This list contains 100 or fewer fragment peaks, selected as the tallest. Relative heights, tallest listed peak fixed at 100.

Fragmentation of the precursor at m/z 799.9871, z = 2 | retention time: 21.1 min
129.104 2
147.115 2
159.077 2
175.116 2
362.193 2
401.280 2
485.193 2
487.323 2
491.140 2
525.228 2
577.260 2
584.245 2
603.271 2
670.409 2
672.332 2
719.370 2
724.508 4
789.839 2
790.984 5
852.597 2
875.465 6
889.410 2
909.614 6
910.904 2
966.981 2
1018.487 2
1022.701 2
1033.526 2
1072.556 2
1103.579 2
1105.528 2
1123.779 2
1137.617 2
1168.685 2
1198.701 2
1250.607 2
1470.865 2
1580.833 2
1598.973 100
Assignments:
- 175.12: y(1) +R
- 401.28: y(3) +LI
- 724.51: y(6) +PIL
- 852.60: y(7) +K
- 909.61: y(8) +G
- 1022.70: y(9) +I
- 670.41: y(12)^2 +TDT
- 1470.87: y(13) +M
- 577.26: b(5)
- 875.47: b(8) +IGK
- 1198.70: b(11) +PIL
- 672.33: b(6)-H2O
- 790.98: precursor-H2O^2
Proposed peptide: KMTDTIGKPILLIR
Reliability: firm, 99%
Mods: none
Calculated monoisotopic mass: 1597.9589 Da
Error: +0.4 ppm
Matched intensity: 20%
Cleavages seen: 8 of 13
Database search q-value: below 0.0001
Residues whose order the peaks leave open: T3-T5, P9-L11

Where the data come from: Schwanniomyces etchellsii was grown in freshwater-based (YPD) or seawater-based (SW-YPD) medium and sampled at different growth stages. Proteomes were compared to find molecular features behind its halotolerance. The sample was digested using trypsin. MS used: TripleTOF 6600+.